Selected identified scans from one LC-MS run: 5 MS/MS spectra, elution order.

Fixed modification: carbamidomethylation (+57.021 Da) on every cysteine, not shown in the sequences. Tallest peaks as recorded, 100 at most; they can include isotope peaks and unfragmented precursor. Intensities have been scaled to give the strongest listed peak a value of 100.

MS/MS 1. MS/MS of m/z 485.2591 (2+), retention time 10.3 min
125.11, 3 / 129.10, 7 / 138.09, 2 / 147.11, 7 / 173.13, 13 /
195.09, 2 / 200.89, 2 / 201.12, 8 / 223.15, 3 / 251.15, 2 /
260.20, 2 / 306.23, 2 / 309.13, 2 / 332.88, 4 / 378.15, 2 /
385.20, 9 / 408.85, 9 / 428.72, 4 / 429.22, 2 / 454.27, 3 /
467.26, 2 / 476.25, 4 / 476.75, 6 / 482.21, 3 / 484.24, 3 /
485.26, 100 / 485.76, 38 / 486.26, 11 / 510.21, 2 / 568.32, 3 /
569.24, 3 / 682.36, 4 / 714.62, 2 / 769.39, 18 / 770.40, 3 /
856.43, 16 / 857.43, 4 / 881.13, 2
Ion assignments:
- y(1) +K, 147.11
- y(2) +I, 260.20
- y(4) +GH, 454.27
- y(5) +N, 568.32
- y(6) +N, 682.36
- y(7) +S, 769.39
- y(7) 2+, 385.20
- y(8) +S, 856.43
- y(8) 2+, 428.72
- b(2) +LS, 201.12
- y(1)-H2O, 129.10
- a(2), 173.13
- prec-H2O 2+, 476.25
- prec-NH3 2+, 476.75
- prec 2+, 485.26
- GH internal, 195.09
- HI-CO internal, 223.15
- HI internal, 251.15
- NGH internal, 309.13
- y(8) 2+ 13C, 429.22
- prec 2+ 13C, 485.76
- prec 2+ 13C2, 486.26
- y(7) 13C, 770.40
- y(8) 13C, 857.43
Likeliest peptide: LSSNNGHIK (prob. 0.99)
Intensity explained: 87%; Bonds covered: 7 of 8; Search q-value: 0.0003

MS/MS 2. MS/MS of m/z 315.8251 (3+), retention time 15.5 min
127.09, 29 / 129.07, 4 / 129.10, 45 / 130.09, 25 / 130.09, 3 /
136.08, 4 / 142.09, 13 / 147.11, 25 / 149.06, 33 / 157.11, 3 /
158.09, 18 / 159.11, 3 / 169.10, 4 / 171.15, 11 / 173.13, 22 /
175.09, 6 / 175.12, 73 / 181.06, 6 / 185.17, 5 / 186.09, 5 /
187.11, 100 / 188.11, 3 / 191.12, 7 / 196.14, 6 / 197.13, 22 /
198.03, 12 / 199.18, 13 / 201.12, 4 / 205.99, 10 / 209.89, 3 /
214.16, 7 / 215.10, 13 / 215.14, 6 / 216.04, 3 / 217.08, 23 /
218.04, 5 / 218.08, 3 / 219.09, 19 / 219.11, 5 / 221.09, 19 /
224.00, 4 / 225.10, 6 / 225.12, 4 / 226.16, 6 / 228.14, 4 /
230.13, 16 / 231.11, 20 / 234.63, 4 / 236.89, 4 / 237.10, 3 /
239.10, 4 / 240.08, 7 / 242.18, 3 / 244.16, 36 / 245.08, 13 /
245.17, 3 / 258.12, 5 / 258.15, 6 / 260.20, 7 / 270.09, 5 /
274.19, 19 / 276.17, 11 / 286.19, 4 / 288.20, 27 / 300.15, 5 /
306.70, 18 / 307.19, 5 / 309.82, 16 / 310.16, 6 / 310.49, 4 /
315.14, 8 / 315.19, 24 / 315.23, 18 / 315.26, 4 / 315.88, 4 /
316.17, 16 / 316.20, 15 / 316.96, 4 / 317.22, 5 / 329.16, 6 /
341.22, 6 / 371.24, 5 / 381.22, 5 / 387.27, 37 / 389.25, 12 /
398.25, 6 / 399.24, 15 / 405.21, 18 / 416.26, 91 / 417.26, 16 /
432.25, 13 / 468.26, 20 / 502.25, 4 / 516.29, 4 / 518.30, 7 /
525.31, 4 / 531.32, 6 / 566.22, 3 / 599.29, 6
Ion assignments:
- y(1) +K, 147.11
- y(2) +P, 244.16
- y(3) +H, 381.22
- y(3) 2+, 191.12
- y(4) +S, 468.26
- y(4) 2+, 234.63
- y(5) +M, 599.29
- y(5) 2+, 300.15
- y(1)-H2O, 129.10
- y(1)-NH3, 130.09
- y(2)-H2O, 226.16
- b(2)-H2O, 258.12
- b(3)-H2O, 329.16
- prec-H2O 3+, 309.82
- y(2) 13C, 245.17
- prec-H2O 3+ 13C, 310.16
- prec-H2O 3+ 13C2, 310.49
Likeliest peptide: QFAMSHPK (prob. 0.90)
Intensity explained: 17%; Bonds covered: 5 of 7; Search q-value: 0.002

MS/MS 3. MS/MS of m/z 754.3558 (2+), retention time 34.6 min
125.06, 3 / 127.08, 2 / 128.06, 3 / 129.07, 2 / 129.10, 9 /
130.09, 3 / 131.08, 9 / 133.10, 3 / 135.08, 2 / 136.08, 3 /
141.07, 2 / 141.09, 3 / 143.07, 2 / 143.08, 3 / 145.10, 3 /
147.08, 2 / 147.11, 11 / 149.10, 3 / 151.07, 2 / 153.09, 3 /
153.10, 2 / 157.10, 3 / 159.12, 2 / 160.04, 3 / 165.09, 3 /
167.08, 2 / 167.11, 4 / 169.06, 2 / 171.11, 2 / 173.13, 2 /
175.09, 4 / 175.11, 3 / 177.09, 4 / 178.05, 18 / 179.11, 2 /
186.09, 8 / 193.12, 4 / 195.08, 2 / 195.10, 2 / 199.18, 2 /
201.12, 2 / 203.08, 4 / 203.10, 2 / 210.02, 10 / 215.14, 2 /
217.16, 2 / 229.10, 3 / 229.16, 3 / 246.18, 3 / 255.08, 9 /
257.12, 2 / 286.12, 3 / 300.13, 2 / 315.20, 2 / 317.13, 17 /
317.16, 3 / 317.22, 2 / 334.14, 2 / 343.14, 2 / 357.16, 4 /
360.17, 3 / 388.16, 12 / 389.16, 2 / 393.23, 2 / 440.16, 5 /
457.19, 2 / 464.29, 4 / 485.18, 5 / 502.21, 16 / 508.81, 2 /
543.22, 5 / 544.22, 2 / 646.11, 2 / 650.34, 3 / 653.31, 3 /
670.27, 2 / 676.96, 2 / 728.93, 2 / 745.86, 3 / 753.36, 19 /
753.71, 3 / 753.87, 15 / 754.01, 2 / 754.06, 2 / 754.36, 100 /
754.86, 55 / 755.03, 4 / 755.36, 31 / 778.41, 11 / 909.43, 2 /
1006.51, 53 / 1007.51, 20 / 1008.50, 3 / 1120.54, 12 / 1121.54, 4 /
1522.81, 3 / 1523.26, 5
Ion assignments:
- y(1) +K, 147.11
- y(2) +V, 246.18
- y(3) +A, 317.22
- y(4) +F, 464.29
- y(6) +AD, 650.34
- y(8) +GA, 778.41
- y(9) +M, 909.43
- y(10) +P, 1006.51
- y(11) +N, 1120.54
- y(13) 2+ +NA, 653.31
- b(2) +MA, 203.08
- b(3) +N, 317.13
- b(4) +A, 388.16
- b(5) +N, 502.21
- y(1)-H2O, 129.10
- y(1)-NH3, 130.09
- y(2)-NH3, 229.16
- b(5)-NH3, 485.18
- a(2), 175.09
- a(4), 360.17
- prec 2+, 754.36
- AN internal, 186.09
- PM internal, 229.10
- ANA internal, 257.12
- PMG internal, 286.12
- NAN internal, 300.13
- ADF internal, 334.14
- NPM internal, 343.14
- PMGA internal, 357.16
- PMGAAD internal, 543.22
- b(4) 13C, 389.16
- PMGAAD internal 13C, 544.22
- prec 2+ 13C, 754.86
- prec 2+ 13C2, 755.36
- y(10) 13C, 1007.51
- y(11) 13C, 1121.54
Likeliest peptide: MANANPMGAADFAVK (prob. 0.99)
Intensity explained: 66%; Bonds covered: 11 of 14; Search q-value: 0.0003

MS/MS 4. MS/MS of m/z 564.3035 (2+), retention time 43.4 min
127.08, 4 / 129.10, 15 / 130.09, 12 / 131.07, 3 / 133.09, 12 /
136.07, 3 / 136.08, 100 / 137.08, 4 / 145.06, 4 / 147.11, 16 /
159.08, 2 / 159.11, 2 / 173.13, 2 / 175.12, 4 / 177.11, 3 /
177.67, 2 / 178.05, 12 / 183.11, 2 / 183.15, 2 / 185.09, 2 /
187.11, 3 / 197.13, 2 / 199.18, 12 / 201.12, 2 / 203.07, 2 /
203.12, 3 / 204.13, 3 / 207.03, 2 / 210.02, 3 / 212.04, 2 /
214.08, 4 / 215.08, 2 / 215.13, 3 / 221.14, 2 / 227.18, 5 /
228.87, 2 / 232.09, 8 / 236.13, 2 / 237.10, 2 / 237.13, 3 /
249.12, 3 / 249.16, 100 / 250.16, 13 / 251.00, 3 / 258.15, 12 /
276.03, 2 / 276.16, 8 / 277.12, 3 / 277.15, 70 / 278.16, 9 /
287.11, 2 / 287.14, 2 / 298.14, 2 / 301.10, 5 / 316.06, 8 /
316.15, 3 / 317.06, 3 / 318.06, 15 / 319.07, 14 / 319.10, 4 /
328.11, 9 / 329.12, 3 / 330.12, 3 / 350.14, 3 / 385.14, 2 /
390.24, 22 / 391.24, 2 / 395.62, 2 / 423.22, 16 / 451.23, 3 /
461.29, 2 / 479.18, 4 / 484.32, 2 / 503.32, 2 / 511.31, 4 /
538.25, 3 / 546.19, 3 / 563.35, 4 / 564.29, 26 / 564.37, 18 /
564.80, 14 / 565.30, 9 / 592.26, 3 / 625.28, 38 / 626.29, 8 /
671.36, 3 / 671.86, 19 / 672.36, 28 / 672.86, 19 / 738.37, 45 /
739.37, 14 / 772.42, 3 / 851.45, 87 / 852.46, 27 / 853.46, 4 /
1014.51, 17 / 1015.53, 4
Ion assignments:
- y(1) +K, 147.11
- y(2) +E, 276.16
- y(3) +F, 423.22
- y(4) +D, 538.25
- y(5) +S, 625.28
- y(6) +L, 738.37
- y(7) +L, 851.45
- y(8) +Y, 1014.51
- b(2) +LY, 277.15
- b(3) +L, 390.24
- b(4) +L, 503.32
- y(1)-H2O, 129.10
- y(1)-NH3, 130.09
- y(2)-H2O, 258.15
- a(2), 249.16
- LS-CO internal, 173.13
- LS-H2O internal, 183.11
- LL-CO internal, 199.18
- LS internal, 201.12
- SD internal, 203.07
- LL internal, 227.18
- LSD internal, 316.15
- SDF internal, 350.14
- SDFE internal, 479.18
- immonium Y, 136.08
- immonium Y 13C, 137.08
- a(2) 13C, 250.16
- b(2) 13C, 278.16
- b(3) 13C, 391.24
- y(5) 13C, 626.29
- y(6) 13C, 739.37
- y(7) 13C, 852.46
- y(7) 13C2, 853.46
- y(8) 13C, 1015.53
Likeliest peptide: LYLLSDFEK (prob. 0.99)
Intensity explained: 66%; Bonds covered: 8 of 8; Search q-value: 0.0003

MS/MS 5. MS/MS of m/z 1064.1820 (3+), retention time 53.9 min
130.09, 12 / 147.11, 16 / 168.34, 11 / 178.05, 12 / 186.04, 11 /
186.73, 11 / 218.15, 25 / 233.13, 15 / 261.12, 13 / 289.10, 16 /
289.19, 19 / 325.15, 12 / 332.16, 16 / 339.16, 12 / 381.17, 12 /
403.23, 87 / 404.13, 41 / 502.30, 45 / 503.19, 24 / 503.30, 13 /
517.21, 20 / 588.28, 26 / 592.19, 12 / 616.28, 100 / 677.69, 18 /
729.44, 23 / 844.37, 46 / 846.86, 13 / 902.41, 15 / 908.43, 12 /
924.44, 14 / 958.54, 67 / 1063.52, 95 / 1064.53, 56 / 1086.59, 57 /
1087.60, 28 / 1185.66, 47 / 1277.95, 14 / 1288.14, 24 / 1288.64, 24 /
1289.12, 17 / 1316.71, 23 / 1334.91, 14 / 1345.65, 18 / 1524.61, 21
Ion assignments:
- y(1) +K, 147.11
- y(2) +A, 218.15
- y(3) +A, 289.19
- y(4) +N, 403.23
- y(5) +V, 502.30
- y(7) +NI, 729.44
- y(9) +TQ, 958.54
- y(10) +Q, 1086.59
- y(11) +V, 1185.66
- y(12) +M, 1316.71
- y(24) 2+, 1288.14
- b(5), 517.21
- b(6) +V, 616.28
- b(8) +PM, 844.37
- y(1)-NH3, 130.09
- a(6), 588.28
- PY-CO internal, 233.13
- PY internal, 261.12
- CGA internal, 289.10
- PYA internal, 332.16
- CGAD internal, 404.13
- y(5) 13C, 503.30
- y(10) 13C, 1087.60
- y(24) 2+ 13C, 1288.64
Likeliest peptide: ICGADVPMPYASNLENAAMVQTQNIVNAAK (prob. 0.90)
Intensity explained: 65%; Bonds covered: 13 of 29; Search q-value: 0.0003

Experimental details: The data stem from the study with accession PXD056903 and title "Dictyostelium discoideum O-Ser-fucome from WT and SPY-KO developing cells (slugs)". Biological source: Dictyostelium discoideum. The sample: strain: AX3; genotype: wild type; treatment: immunoprecipitation with anti-O-Ser-fucose antibody; extract: anti-FOS immunoprecipitate. The digestion used trypsin. Data were collected with HCD fragmentation on Q Exactive Plus.